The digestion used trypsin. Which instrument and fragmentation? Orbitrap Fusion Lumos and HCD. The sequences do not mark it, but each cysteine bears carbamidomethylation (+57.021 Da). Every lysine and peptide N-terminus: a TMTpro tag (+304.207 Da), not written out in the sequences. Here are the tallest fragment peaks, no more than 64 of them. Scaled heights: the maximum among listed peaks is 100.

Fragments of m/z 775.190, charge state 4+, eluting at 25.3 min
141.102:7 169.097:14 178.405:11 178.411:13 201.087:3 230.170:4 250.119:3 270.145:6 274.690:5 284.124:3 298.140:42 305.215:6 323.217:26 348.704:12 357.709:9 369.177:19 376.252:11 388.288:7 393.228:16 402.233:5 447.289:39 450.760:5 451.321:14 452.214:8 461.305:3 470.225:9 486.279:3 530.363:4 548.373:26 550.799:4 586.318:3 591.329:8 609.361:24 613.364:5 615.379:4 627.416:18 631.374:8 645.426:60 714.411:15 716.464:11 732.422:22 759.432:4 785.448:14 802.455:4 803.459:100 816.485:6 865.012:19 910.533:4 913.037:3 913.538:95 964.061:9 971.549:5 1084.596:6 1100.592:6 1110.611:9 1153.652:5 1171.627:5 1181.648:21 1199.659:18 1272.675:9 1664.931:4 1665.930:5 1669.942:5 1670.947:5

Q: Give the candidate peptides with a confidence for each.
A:
  AAPSTAPAEATPPKPGEAEAPPK (confidence 99%)

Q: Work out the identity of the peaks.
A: y1 at 451.321, y2 at 548.373, y2++ at 274.690, y3 at 645.426, y3++ at 323.217, y4 at 716.464, y9 at 1199.659, y10++ at 816.485, y11++ at 865.012, y12++ at 913.538, y12+++ at 609.361, y13++ at 964.061, b1 at 376.252, b2 at 447.289, b4 at 631.374, b5 at 732.422, b6 at 803.459, b8 at 971.549, b9 at 1100.592, b10 at 1171.627, b11 at 1272.675, y2-H2O at 530.363, y3-H2O at 627.416, y8-H2O at 1084.596, y9-H2O at 1181.648, y9-H2O++ at 591.329, b4-H2O at 613.364, b5-H2O at 714.411, b6-H2O at 785.448, AP-CO internal at 141.102, AP internal at 169.097, AE internal at 201.087, TAP internal at 270.145, PGE internal at 284.124, PAE internal at 298.140, APAE internal at 369.177, PAEAT internal at 470.225, PPKPGE internal at 910.533, whole tag at 305.215

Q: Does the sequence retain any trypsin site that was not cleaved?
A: No missed sites.

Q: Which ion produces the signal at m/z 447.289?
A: m/z 447.289 is identified as b2, representing the first 2 residues (AA), charge 1+.